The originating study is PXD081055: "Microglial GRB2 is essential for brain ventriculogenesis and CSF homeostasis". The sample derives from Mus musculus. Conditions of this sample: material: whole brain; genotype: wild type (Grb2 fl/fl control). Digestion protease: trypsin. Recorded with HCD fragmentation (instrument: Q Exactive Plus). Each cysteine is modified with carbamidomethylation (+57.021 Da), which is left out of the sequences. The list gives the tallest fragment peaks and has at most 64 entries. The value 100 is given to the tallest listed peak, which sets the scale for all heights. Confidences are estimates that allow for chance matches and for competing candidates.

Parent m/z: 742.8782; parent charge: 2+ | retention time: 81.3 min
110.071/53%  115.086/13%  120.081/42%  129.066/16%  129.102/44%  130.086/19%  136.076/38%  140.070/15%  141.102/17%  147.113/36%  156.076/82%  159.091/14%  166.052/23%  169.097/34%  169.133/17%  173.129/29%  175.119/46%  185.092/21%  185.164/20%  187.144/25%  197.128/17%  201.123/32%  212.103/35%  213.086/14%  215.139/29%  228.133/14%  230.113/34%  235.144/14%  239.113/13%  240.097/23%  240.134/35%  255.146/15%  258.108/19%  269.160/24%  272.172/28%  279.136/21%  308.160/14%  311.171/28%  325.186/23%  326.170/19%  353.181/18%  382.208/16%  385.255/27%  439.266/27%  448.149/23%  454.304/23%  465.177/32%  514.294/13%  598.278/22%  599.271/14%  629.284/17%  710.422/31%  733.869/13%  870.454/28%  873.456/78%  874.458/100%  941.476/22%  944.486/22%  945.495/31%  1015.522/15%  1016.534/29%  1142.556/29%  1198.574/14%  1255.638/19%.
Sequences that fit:
- QTISNACGTIGLIH, high
Formula: C62H105N19O21S | Theoretical neutral mass: 1483.7453 Da | Error: -2.3 ppm | Intensity explained: 28% | Bond coverage: 8 of 13 | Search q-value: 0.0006 | Source protein: Ubiquitin carboxyl-terminal hydrolase isozyme L3 (Uchl3, Q9JKB1) | Position in protein: 89-102
Labelled peaks:
110.071/53% [immonium H]  115.086/13% [unknown]  120.081/42% [unknown]  129.066/16% [unknown]  129.102/44% [unknown]  130.086/19% [unknown]  136.076/38% [unknown]  140.070/15% [unknown]  141.102/17% [unknown]  147.113/36% [unknown]  156.076/82% [y1]  159.091/14% [unknown]  166.052/23% [unknown]  169.097/34% [unknown]  169.133/17% [unknown]  173.129/29% [unknown]  175.119/46% [unknown]  185.092/21% [unknown]  185.164/20% [unknown]  187.144/25% [unknown]  197.128/17% [unknown]  201.123/32% [unknown]  212.103/35% [b2-H2O]  213.086/14% [b2-NH3]  215.139/29% [unknown]  228.133/14% [unknown]  230.113/34% [b2]  235.144/14% [unknown]  239.113/13% [unknown]  240.097/23% [unknown]  240.134/35% [unknown]  255.146/15% [unknown]  258.108/19% [unknown]  269.160/24% [y2]  272.172/28% [unknown]  279.136/21% [unknown]  308.160/14% [unknown]  311.171/28% [unknown]  325.186/23% [b3-H2O]  326.170/19% [b3-NH3]  353.181/18% [unknown]  382.208/16% [unknown]  385.255/27% [unknown]  439.266/27% [y4]  448.149/23% [unknown]  454.304/23% [unknown]  465.177/32% [unknown]  514.294/13% [unknown]  598.278/22% [b6-NH3]  599.271/14% [unknown]  629.284/17% [unknown]  710.422/31% [y7]  733.869/13% [precursor-H2O²⁺]  870.454/28% [y8]  873.456/78% [unknown]  874.458/100% [unknown]  941.476/22% [y9]  944.486/22% [unknown]  945.495/31% [unknown]  1015.522/15% [unknown]  1016.534/29% [unknown]  1142.556/29% [y11]  1198.574/14% [b12-H2O]  1255.638/19% [y12].